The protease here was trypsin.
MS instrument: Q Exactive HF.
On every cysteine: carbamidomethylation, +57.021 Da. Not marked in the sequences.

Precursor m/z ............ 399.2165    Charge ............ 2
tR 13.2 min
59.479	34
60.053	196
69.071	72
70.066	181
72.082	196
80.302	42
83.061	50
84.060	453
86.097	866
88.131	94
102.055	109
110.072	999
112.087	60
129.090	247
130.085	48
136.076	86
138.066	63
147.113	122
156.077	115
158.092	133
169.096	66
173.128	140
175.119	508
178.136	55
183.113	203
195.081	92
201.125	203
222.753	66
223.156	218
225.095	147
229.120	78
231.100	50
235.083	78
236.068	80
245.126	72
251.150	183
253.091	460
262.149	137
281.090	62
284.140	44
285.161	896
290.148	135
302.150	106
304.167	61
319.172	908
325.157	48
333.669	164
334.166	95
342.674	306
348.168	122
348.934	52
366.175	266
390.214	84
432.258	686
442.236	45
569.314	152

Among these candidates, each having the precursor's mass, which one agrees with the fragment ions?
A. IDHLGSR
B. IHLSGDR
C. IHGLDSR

A.

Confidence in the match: very strong
Explained peaks:
mz,ion
86.097,Imm-L/I
110.072,Imm-H
112.087,Imm-R-NH3
158.092,y1-NH3
175.119,y1
201.125,a2
223.156,int(HL-CO)
229.120,b2
245.126,y2-NH3
251.150,int(HL)
253.091,int(DH)
262.149,y2
285.161,y5 2+
302.150,y3-NH3
319.172,y3
333.669,y6-H2O 2+
342.674,y6 2+
348.168,b3-H2O
366.175,b3
390.214,prec-H2O 2+
432.258,y4
569.314,y5